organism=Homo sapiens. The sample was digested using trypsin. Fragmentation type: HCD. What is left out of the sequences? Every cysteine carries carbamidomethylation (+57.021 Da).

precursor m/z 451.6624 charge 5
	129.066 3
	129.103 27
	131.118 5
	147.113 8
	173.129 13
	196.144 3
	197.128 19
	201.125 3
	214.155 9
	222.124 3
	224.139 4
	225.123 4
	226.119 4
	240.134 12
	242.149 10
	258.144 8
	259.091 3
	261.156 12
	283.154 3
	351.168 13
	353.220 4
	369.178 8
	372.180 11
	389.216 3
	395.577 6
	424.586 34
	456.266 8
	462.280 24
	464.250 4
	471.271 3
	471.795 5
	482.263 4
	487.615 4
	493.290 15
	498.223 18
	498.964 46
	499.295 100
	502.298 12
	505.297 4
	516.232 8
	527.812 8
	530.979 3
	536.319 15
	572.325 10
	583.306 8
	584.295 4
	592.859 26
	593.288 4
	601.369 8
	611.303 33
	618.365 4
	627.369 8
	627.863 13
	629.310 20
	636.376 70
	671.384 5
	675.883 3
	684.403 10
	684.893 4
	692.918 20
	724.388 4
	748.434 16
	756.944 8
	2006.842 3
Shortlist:
1. EKEELLQLSIERGKVLQNK [confident, 99%]
PTMs: none
Matched intensity: 61%
Bonds covered: 14 of 18
Protein match: Coiled-coil domain-containing protein 89 (CCDC89, Q8N998)
Protein's organism: Homo sapiens
Residues whose order the peaks leave open: E1-K2, R12-K14
Ion assignments: 129.103 (y1-H2O) | 147.113 (y1) | 173.129 (int. LS-CO) | 201.125 (int. LS) | 214.155 (int. LQ-CO) | 240.134 (b2-H2O) | 242.149 (int. LQ) | 258.144 (b2) | 259.091 (int. EE) | 261.156 (y2) | 369.178 (b3-H2O) | 372.180 (int. EEL) | 389.216 (y3) | 395.577 (y10+++) | 424.586 (y11+++) | 462.280 (y12+++) | 471.271 (int. ERGK) | 471.795 (y8++) | 498.223 (b4-H2O) | 502.298 (y4) | 516.232 (b4) | 536.319 (y9++) | 592.859 (y10++) | 601.369 (y5) | 611.303 (b5-H2O) | 627.369 (y11-H2O++) | 627.863 (y11-NH3++) | 629.310 (b5) | 636.376 (y11++) | 684.403 (y12-NH3++) | 692.918 (y12++) | 724.388 (b6-H2O) | 748.434 (y13-NH3++) | 756.944 (y13++)